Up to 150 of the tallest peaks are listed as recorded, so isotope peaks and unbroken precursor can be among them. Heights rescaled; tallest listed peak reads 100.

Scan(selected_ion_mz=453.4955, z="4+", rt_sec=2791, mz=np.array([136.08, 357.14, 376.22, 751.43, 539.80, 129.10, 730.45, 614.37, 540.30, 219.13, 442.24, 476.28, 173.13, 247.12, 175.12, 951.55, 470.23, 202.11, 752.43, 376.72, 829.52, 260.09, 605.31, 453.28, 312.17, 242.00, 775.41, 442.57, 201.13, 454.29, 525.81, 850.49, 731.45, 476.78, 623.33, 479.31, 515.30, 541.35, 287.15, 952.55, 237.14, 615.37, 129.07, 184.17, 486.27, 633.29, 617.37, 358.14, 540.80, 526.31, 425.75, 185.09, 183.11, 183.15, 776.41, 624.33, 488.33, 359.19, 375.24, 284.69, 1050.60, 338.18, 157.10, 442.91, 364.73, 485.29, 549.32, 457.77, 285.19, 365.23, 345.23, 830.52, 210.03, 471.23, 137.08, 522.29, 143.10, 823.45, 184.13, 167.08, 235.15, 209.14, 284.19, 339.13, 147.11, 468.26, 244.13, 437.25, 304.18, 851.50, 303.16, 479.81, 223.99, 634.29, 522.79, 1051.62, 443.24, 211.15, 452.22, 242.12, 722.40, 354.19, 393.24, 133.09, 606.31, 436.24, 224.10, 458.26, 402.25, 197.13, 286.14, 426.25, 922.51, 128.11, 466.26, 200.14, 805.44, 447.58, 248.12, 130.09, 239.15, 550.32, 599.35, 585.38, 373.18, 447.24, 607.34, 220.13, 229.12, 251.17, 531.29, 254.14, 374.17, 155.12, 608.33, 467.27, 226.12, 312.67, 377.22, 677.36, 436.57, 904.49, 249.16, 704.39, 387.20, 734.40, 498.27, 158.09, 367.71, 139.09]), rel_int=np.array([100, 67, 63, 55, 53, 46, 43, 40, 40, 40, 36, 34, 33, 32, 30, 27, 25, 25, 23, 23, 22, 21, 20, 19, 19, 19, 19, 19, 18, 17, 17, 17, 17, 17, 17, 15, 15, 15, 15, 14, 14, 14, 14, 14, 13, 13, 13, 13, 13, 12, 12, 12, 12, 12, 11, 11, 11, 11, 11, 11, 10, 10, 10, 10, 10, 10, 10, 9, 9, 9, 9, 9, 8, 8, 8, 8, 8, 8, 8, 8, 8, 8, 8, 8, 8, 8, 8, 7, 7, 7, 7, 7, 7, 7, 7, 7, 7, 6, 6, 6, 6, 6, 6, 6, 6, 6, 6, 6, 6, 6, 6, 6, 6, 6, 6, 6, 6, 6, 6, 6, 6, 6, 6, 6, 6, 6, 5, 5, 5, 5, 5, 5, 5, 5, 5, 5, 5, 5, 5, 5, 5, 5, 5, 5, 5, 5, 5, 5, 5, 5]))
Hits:
  GAPSGDLYVTVHVRPDK | 0.99
Modifications: none
Molecular formula: C80H127N23O25
Calculated mass: 1809.9373 Da
Matched intensity: 43%
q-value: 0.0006
Protein: Chaperone protein DnaJ (dnaJ, A0QQD0)
Location: 266-282
Measured neutral mass: 1809.953 Da
Peak labels:
mz,ion
129.07,b2
129.10,y1-H2O
130.09,y1-NH3
136.08,imm(Y)
137.08,imm(Y) M+1
147.11,y1
224.10,internal PSG-H2O
226.12,b3
242.12,internal PSG
244.13,y2-H2O
260.09,internal SGD
286.14,internal GDL
338.18,internal TVH
357.14,internal PSGD
358.14,internal PSGD M+1
359.19,y3
367.71,y6-NH3++
373.18,internal SGDL
376.22,y6++
376.72,y6++ M+1
377.22,y6++ M+2
393.24,internal HVR
425.75,y7++
426.25,y7++ M+1
437.25,internal VTVH
468.26,internal VRPD
470.23,internal PSGDL
471.23,internal PSGDL M+1
476.28,y8++
476.78,y8++ M+1
498.27,y4-NH3
515.30,y4
525.81,y9++
526.31,y9++ M+1
607.34,y10++
614.37,y5
615.37,y5 M+1
633.29,internal PSGDLY
634.29,internal PSGDLY M+1
734.40,y6-NH3
751.43,y6
752.43,y6 M+1
775.41,b15++
850.49,y7
851.50,y7 M+1
951.55,y8
952.55,y8 M+1
1050.60,y9

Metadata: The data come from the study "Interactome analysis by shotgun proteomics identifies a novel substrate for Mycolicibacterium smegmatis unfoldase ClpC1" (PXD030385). Organism: Mycolicibacterium smegmatis MC2 155. Conditions of this sample: strain: MC2155; treatment: anti-FLAG co-immunoprecipitation. Digested with trypsin. Acquisition was done on Q Exactive.